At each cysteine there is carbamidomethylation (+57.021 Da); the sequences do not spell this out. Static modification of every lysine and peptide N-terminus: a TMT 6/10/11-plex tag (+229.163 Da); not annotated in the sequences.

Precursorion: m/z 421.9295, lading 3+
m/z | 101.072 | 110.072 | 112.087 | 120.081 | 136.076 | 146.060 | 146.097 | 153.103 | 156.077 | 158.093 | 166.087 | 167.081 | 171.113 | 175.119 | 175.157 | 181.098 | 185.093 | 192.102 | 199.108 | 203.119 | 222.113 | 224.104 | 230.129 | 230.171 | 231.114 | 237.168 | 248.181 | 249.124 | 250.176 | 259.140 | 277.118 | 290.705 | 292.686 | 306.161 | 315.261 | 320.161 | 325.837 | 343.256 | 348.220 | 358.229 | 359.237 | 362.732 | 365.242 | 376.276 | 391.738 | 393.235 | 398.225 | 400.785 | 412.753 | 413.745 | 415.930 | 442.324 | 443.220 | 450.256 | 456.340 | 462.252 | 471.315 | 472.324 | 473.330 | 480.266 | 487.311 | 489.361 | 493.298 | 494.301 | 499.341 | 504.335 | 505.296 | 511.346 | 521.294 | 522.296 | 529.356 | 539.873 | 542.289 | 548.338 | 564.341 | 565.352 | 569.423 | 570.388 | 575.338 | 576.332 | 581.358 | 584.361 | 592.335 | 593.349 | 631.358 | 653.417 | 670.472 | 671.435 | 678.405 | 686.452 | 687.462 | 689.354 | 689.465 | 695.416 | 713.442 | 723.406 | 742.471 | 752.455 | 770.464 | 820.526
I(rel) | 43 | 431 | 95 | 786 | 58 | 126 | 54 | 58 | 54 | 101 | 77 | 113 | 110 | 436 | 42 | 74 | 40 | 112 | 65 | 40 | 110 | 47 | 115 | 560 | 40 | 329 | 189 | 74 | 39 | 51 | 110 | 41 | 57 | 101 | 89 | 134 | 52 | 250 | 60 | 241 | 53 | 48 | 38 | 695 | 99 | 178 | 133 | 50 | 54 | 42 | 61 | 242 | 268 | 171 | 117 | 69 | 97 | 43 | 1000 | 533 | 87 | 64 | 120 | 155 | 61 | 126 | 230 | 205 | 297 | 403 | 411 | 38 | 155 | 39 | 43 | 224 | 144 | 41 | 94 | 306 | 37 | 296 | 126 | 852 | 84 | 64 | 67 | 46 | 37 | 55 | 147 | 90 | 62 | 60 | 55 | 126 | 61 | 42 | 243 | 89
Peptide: YSLPTPK
ID confidence: very likely, 95%
Formula: C54[13C]8H100N10[15N]2O15 | Mass error: +2.1 ppm | Intensity explained: 31% | Backbone bonds with an ion: 5 of 6 | Precursor neutral mass: 1262.767 Da
Matched peaks:
y1 +K 376.276
y2 +P 473.330
y2²⁺ 237.168
y4 +PT 671.435
b1 +Y 393.235
b2 +S 480.266
b3 +L 593.349
y4-H2O 653.417
b2-H2O 462.252
b3-H2O 575.338
a1 365.242
a3 565.352
p-H2O³⁺ 415.930
immonium Y 136.076
tag ion 230.171
Probably mixed in: QFAFVHMR (3+, m/z 422.23): y1 175.119, y2 306.161, y3 443.220, b2 505.296, y4 542.289, b3 576.332, y5 689.354, b4 723.406

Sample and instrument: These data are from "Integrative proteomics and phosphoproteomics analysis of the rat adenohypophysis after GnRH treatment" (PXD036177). Sample origin: Rattus norvegicus. The sample: material: adenohypophysis; multiplexed conditions: negative control and GnRH (gonadorelin) treated. Cleaved with trypsin. Instrument: Q Exactive HF (fragmentation by HCD).